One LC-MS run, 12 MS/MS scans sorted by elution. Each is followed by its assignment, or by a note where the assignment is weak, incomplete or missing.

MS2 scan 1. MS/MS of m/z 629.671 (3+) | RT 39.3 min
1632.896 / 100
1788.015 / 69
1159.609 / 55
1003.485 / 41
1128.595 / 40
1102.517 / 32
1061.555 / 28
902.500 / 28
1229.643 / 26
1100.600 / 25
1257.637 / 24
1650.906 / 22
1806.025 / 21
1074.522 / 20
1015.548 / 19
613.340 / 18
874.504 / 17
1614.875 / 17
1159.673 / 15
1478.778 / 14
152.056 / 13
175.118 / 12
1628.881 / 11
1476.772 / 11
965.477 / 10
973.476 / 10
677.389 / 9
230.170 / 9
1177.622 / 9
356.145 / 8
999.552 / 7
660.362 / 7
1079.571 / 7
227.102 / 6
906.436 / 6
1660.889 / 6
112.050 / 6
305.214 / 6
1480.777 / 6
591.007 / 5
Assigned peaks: y1 175.12 | y5 613.34 | y9-98 965.48 | b6-17 1257.64 | whole tag 305.21
Top candidate: [+304.2071]-K[+304.2071]SPS[+79.9663]ADSIHTR, 60%; [+304.2071]-K[+304.2071]S[+79.9663]PSADSIHTR, 25%
The doubt is over which residue is modified.
Protein match: Phosphatidylinositide phosphatase SAC2 (Inpp5f, Q8CDA1)

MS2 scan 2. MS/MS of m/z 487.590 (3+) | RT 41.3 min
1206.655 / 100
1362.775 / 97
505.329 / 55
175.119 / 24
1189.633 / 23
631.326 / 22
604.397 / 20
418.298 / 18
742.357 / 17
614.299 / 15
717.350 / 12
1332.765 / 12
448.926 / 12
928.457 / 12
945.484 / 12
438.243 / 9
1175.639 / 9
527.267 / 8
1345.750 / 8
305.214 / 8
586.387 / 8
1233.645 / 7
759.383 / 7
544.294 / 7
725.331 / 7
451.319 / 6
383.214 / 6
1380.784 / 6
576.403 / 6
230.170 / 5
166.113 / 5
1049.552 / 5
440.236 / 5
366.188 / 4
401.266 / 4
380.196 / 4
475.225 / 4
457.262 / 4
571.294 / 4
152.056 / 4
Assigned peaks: y1 175.12 | y2^2 166.11 | b1 418.30 | b2 505.33 | b3 604.40 | y4-98 457.26 | y5-98 544.29 | y6-98 631.33 | y7-98 759.38 | y7-98^2 380.20 | y9-98 945.48 | b3-18 586.39 | a3 576.40 | whole tag 305.21
Top candidate: [+304.2071]-LSVQSSGS[+79.9663]RR, 55%; [+304.2071]-LSVQSS[+79.9663]GSRR, 30%; [+304.2071]-LSVQS[+79.9663]SGSRR, 15%
The doubt is over which residue is modified.
Protein match: Exocyst complex component 1 (Exoc1, Q8R3S6)

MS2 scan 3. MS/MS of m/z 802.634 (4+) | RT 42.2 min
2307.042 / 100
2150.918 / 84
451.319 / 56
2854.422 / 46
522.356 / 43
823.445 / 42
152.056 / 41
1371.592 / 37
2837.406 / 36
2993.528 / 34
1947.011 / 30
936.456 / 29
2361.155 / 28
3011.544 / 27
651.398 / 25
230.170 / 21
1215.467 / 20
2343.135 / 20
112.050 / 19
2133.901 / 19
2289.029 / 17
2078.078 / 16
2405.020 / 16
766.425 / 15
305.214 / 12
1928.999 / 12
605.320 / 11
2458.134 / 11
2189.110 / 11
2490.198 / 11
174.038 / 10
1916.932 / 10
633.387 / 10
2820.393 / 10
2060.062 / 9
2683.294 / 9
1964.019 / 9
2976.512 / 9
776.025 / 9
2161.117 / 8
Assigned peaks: y1 451.32 | y2 522.36 | y3 651.40 | y4 766.43 | y5 823.45 | y3-18 633.39 | y16-98 1916.93 | whole tag 305.21
Top candidate: [+304.2071]-S[+79.9663]SSK[+304.2071]DS[+79.9663]RPSQAAGDNQGDEAK[+304.2071], 15%; [+304.2071]-S[+79.9663]SSK[+304.2071]DSRPS[+79.9663]QAAGDNQGDEAK[+304.2071], 15%; [+304.2071]-SS[+79.9663]SK[+304.2071]DS[+79.9663]RPSQAAGDNQGDEAK[+304.2071], 10%; [+304.2071]-SS[+79.9663]SK[+304.2071]DSRPS[+79.9663]QAAGDNQGDEAK[+304.2071], 10%
The doubt is over which residue is modified.

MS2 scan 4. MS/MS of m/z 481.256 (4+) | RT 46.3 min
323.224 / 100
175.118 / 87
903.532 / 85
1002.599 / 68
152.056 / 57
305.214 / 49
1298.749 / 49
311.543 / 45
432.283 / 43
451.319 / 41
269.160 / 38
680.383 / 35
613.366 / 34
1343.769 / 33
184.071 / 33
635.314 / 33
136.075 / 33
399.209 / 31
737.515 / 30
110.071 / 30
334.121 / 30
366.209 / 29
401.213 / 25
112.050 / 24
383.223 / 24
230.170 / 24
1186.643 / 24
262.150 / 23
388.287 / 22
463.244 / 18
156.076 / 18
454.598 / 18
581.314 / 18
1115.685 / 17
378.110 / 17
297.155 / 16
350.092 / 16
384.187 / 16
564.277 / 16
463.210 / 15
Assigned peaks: y1 175.12 | y3 401.21 | y4 564.28 | y5 635.31 | b1 737.52 | y3-17 384.19 | b3-98^2 432.28 | imm. Y 136.08 | whole tag 305.21
Top candidate: [+304.2071]-K[+304.2071]GS[+79.9663]PTQAYPER, 99%
Modified residues: a TMTpro tag on the N-terminus, a TMTpro tag on K1 and phosphorylation on S3; Cleavages seen: 5 of 10; Protein match: Protein FAM83H (Fam83h, Q148V8)

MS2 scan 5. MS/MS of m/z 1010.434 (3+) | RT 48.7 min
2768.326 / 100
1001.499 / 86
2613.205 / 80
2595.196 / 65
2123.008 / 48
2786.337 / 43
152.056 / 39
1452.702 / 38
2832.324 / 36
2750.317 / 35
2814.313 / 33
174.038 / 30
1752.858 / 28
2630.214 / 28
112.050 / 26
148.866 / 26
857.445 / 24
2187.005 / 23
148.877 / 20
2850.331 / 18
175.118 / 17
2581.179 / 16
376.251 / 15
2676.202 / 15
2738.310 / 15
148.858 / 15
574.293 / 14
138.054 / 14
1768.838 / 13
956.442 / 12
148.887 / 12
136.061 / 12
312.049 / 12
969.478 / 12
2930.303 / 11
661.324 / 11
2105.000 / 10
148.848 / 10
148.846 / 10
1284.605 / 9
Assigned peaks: y1 175.12 | y5 574.29 | y6 661.32 | y8 857.45 | y10 1001.50 | b1 376.25 | y13-98 1284.61 | y15-98 1452.70 | y22-98 2187.01
Top candidate: [+304.2071]-ASS[+79.9663]DGEGTM[+15.9949]SRPAS[+79.9663]VDGSPVSPSTNR, 50%; [+304.2071]-AS[+79.9663]SDGEGTM[+15.9949]SRPAS[+79.9663]VDGSPVSPSTNR, 35%
The doubt is over which residue is modified.
Protein match: Insulin receptor substrate 1 (Irs1, P35569)

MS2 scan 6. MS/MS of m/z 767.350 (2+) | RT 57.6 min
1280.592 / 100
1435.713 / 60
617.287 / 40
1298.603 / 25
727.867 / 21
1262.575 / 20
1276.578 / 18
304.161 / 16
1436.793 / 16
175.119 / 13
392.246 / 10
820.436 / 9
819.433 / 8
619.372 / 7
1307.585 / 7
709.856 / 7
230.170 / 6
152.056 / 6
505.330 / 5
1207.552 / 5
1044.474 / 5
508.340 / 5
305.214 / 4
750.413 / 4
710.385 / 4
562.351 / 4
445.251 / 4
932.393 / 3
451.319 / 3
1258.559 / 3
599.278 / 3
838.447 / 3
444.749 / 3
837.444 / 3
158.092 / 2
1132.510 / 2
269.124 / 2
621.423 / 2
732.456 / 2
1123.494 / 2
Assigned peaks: y1 175.12 | y2 304.16 | y5 617.29 | b1 392.25 | b2 505.33 | b3 562.35 | b4 619.37 | b5 750.41 | y1-17 158.09 | y5-18 599.28 | y10-98 1044.47 | b6-98 819.43 | whole tag 305.21
Top candidate: [+304.2071]-SLGGMS[+79.9663]PSEER, 95%
Modified residues: a TMTpro tag on the N-terminus and phosphorylation on S6; Cleavages seen: 8 of 10; Protein match: Unconventional myosin-IXa (Myo9a, Q8C170)

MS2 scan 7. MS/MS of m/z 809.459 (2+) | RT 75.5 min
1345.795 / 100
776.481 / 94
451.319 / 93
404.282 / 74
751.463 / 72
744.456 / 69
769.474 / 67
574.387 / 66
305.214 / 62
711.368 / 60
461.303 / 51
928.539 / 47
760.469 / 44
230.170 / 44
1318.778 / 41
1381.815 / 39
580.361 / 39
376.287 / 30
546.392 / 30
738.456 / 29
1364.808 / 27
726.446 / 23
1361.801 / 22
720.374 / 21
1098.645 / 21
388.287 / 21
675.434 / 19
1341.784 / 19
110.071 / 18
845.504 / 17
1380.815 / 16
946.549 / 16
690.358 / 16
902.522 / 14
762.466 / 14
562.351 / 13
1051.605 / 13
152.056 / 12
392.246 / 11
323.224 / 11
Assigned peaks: y1 451.32 | y2 580.36 | y4 776.48 | b1 404.28 | b2 461.30 | b3 574.39 | b4 675.43 | y2-18 562.35 | y5-98 845.50 | y6-98 946.55 | b5-98 744.46 | a1 376.29 | a3 546.39 | parent-98^2 760.47 | whole tag 305.21
Top candidate: [+304.2071]-VGITS[+79.9663]PVEK[+304.2071], 99%
Modified residues: a TMTpro tag on the N-terminus, phosphorylation on S5 and a TMTpro tag on K9; Cleavages seen: 7 of 8; Protein match: Histone-lysine N-methyltransferase 2D (Kmt2d, Q6PDK2)

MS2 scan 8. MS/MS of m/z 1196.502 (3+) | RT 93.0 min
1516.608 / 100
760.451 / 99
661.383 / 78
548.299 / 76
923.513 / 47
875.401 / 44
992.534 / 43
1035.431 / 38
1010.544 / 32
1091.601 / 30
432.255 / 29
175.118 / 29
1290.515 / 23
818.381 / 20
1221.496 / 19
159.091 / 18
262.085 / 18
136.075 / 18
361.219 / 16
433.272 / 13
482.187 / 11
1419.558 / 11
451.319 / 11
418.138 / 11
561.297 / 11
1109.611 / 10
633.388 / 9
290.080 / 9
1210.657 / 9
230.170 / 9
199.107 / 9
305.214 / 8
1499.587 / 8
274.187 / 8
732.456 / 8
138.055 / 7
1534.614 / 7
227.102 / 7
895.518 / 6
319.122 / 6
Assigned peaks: y1 175.12 | y2 274.19 | y3 361.22 | y4 432.26 | y5 561.30 | y7 818.38 | y8 875.40 | y9 1035.43 | y11 1221.50 | b1 433.27 | b2 548.30 | b3 661.38 | b4 760.45 | b5 923.51 | b6 1010.54 | b7 1109.61 | b8 1210.66 | y12-98 1290.52 | y13-98 1419.56 | y14-98 1516.61 | b6-18 992.53 | b7-18 1091.60 | a3 633.39 | a4 732.46 | a5 895.52 | internal PE-28 199.11 | internal PE 227.10 | internal TC[+57.0215] 262.09 | internal C[+57.0215]E 290.08 | internal C[+57.0215]EQ 418.14 | imm. Y 136.08 | imm. W 159.09 | whole tag 305.21
Top candidate: [+304.2071]-QDIVYSVTC[+57.0215]EQC[+57.0215]WPES[+79.9663]GEC[+57.0215]GPC[+57.0215]EASVR, 99%
Modified residues: a TMTpro tag on the N-terminus, carbamidomethylation on C9, carbamidomethylation on C12, phosphorylation on S16, carbamidomethylation on C19 and carbamidomethylation on C22; Cleavages seen: 17 of 26; Protein match: Ephrin type-A receptor 2 (Epha2, Q03145)

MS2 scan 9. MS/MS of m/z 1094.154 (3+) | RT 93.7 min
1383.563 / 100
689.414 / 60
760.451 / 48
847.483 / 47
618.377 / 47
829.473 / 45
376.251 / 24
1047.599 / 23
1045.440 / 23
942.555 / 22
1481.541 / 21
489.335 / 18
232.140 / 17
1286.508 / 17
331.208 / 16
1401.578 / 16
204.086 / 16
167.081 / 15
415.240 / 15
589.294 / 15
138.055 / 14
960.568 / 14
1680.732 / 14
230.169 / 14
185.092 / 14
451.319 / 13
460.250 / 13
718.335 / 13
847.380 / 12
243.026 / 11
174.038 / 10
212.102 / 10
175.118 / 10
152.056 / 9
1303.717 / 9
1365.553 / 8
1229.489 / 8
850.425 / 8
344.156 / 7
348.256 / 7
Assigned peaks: y1 175.12 | y2 232.14 | y3 331.21 | y4 460.25 | y5 589.29 | y6 718.34 | y7 847.38 | b1 376.25 | b2 489.34 | b3 618.38 | b4 689.41 | b5 760.45 | b6 847.48 | b7 960.57 | b8 1047.60 | b10 1303.72 | y9-98 1045.44 | y13-98 1401.58 | y13-18 1481.54 | b6-18 829.47 | b7-18 942.56 | a1 348.26 | internal PS-18 167.08 | internal PS 185.09 | internal SQQ 344.16
Top candidate: [+304.2071]-ALEAASLSQQT[+79.9663]PSLPGSDS[+79.9663]EEEEEVGR, 50%; [+304.2071]-ALEAASLSQQTPS[+79.9663]LPGSDS[+79.9663]EEEEEVGR, 35%; [+304.2071]-ALEAASLSQQTPSLPGS[+79.9663]DS[+79.9663]EEEEEVGR, 10%
The doubt is over which residue is modified.
Protein match: Ribosomal RNA-processing protein 8 (Rrp8, Q9DB85)

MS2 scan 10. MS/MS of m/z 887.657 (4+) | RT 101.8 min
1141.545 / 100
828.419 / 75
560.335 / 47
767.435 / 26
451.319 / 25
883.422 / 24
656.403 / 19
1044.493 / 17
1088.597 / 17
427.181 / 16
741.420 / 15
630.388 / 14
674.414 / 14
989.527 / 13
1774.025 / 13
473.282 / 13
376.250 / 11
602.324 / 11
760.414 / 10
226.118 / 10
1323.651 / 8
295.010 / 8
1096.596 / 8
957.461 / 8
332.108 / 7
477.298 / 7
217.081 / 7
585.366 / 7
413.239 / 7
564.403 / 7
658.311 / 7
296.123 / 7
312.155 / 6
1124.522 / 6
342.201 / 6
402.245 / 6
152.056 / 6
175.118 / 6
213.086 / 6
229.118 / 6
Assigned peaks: y1 175.12 | y3 402.25 | y4 473.28 | y5 602.32 | y7 828.42 | y8 957.46 | y9 1044.49 | y10 1141.55 | b1 376.25 | b2 477.30 | b3 658.31 | b5 883.42 | y10-17 1124.52 | y12-98 1323.65 | b3-98 560.34 | internal TD 217.08 | internal PQ 226.12 | internal DL 229.12 | internal SED 332.11 | internal PEEA 427.18
Top candidate: [+304.2071]-ATT[+79.9663]PQLTDVSEDLDQQS[+79.9663]LPSEPEEALNR, 65%; [+304.2071]-ATT[+79.9663]PQLTDVS[+79.9663]EDLDQQSLPSEPEEALNR, 15%; [+304.2071]-ATT[+79.9663]PQLT[+79.9663]DVSEDLDQQSLPSEPEEALNR, 10%
The doubt is over which residue is modified.
Protein match: Reticulophagy regulator 2 (Retreg2, Q6NS82)

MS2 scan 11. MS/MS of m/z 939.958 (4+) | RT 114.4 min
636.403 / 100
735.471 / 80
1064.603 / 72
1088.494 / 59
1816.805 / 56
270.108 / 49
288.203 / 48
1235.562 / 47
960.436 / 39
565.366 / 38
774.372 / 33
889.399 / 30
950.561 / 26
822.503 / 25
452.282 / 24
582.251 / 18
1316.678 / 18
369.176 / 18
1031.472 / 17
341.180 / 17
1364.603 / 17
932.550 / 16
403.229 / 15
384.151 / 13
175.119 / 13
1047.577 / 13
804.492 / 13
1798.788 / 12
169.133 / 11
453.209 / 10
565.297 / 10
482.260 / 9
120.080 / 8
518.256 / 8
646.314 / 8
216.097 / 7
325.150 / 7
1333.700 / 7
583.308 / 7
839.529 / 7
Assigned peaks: y1 175.12 | y2 288.20 | y3 403.23 | y4 518.26 | y5 646.31 | y6 774.37 | y7 889.40 | y8 960.44 | y9 1031.47 | y10 1088.49 | y11 1235.56 | y12 1364.60 | b1 452.28 | b2 565.37 | b3 636.40 | b4 735.47 | b5 822.50 | b6 950.56 | b7 1064.60 | b10 1333.70 | y17-98 1816.81 | b5-18 804.49 | b6-18 932.55 | b7-17 1047.58 | b10-17 1316.68 | internal SQ 216.10 | internal PGD 270.11 | internal PGDV 369.18 | internal NPGD 384.15 | internal PGDVL 482.26 | internal PGDVLT 583.31 | imm. F 120.08
Top candidate: [+304.2071]-FLAVSQNPGDVLTPVPTGS[+79.9663]QEFGAADQQDDLR, 50%; [+304.2071]-FLAVSQNPGDVLTPVPT[+79.9663]GSQEFGAADQQDDLR, 35%; [+304.2071]-FLAVSQNPGDVLT[+79.9663]PVPTGSQEFGAADQQDDLR, 15%
The doubt is over which residue is modified.
Protein match: Golgin subfamily A member 2 (Golga2, Q921M4)

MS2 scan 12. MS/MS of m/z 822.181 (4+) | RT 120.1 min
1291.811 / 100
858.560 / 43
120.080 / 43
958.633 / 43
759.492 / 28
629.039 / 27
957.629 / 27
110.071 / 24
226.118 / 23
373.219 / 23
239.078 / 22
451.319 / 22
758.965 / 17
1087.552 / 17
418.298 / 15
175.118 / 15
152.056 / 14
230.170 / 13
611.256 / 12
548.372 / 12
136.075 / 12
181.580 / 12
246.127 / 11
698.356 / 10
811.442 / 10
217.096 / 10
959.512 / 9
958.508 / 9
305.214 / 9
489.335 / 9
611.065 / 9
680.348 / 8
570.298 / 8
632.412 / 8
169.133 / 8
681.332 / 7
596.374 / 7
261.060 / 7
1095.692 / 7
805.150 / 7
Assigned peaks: y1 175.12 | y3 373.22 | b1 418.30 | b4 759.49 | b5 858.56 | b6 957.63 | b8^2 596.37 | y5-98 570.30 | y6-98 698.36 | y7-98 811.44 | y8-98 958.51 | y9-98 1087.55 | imm. H 110.07 | imm. F 120.08 | whole tag 305.21 | y8-98+i 959.51
Top candidate: [+304.2071]-LLDLVVHPVPQPSQC[+57.0215]LEFIQQS[+79.9663]PTR, 99%
Modified residues: a TMTpro tag on the N-terminus, carbamidomethylation on C15 and phosphorylation on S22; Cleavages seen: 7 of 24; Protein match: Protein ELYS (Ahctf1, Q8CJF7)

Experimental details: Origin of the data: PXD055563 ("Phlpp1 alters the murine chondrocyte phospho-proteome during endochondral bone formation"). The sample under study is from Mus musculus. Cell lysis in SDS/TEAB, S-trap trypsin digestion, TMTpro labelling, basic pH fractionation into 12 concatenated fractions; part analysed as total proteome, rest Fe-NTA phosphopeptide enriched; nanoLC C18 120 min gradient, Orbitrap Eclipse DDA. Conditions of this sample: material: chondrocytes; extract: phosphopeptide enriched (Fe-NTA); fraction: 01. Digestion enzyme: trypsin.